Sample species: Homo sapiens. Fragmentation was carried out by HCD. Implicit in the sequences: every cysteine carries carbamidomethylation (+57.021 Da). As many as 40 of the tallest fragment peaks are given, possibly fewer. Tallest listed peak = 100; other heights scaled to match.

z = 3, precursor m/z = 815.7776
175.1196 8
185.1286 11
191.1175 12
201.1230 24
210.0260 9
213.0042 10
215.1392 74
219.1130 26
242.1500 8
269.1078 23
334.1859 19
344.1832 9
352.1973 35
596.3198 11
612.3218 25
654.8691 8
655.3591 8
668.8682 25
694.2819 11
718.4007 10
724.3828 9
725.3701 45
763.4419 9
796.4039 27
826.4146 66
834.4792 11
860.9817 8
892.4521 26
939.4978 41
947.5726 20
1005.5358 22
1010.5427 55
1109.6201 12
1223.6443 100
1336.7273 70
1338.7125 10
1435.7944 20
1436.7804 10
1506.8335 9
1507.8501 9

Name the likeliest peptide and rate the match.
AFLTGPHISLADLVAITELMHPV (confidence 0.99)

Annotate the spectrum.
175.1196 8 none
185.1286 11 internal-LA
191.1175 12 a2
201.1230 24 internal-IS
210.0260 9 none
213.0042 10 none
215.1392 74 y2
219.1130 26 b2
242.1500 8 none
269.1078 23 internal-MH
334.1859 19 y3-H2O
344.1832 9 internal-ITE
352.1973 35 y3
596.3198 11 y5
612.3218 25 b12++
654.8691 8 none
655.3591 8 none
668.8682 25 b13++
694.2819 11 none
718.4007 10 b14++
724.3828 9 b7
725.3701 45 y6
763.4419 9 none
796.4039 27 none
826.4146 66 y7
834.4792 11 none
860.9817 8 b17++
892.4521 26 none
939.4978 41 y8
947.5726 20 none
1005.5358 22 none
1010.5427 55 y9
1109.6201 12 none
1223.6443 100 b12
1336.7273 70 b13
1338.7125 10 none
1435.7944 20 b14
1436.7804 10 none
1506.8335 9 b15
1507.8501 9 none

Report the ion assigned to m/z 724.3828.
Identity of m/z 724.3828: b7 - the first 7 residues (AFLTGPH), charge 1+.